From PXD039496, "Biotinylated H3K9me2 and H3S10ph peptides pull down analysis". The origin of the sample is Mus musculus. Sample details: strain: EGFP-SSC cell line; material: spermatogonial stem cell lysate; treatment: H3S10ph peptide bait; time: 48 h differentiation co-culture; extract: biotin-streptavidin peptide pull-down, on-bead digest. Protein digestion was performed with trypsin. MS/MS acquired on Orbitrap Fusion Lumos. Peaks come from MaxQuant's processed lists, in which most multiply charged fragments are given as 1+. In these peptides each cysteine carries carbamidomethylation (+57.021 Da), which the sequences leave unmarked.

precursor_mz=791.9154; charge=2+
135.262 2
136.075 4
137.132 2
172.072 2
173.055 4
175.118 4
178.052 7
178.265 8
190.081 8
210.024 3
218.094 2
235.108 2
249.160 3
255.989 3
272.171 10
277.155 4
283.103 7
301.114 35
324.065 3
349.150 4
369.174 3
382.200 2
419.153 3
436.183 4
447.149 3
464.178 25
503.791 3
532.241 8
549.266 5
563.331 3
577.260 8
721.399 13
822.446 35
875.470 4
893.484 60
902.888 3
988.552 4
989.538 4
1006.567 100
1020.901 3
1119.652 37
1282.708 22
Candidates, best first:
1. DGQYILATGTYKPR (confidence 0.99)
Modified residues: none; Formula: C71H111N19O22; Calculated monoisotopic mass: 1581.8151 Da; Precursor mass error: +0.7 ppm; Explained intensity: 86%; Bonds covered: 10 of 13; Source protein: Nucleolar protein 10 (Nol10, Q5RJG1); Observed mass: 1581.816 Da; Order taken from the database: D1-G2, G9-T10, Y11-K12
Fragment matches: 136.075 is imm. Y | 173.055 is b2 | 175.118 is y1 | 249.160 is YI-CO internal | 272.171 is y2 | 277.155 is YI internal | 283.103 is b3-H2O | 301.114 is b3 | 349.150 is GQY internal | 436.183 is a4 | 447.149 is b4-NH3 | 464.178 is b4 | 503.791 is y9²⁺ | 549.266 is a5 | 563.331 is y4 | 577.260 is b5 | 721.399 is y6 | 822.446 is y7 | 875.470 is y8-H2O | 893.484 is y8 | 988.552 is y9-H2O | 989.538 is y9-NH3 | 1006.567 is y9 | 1119.652 is y10 | 1282.708 is y11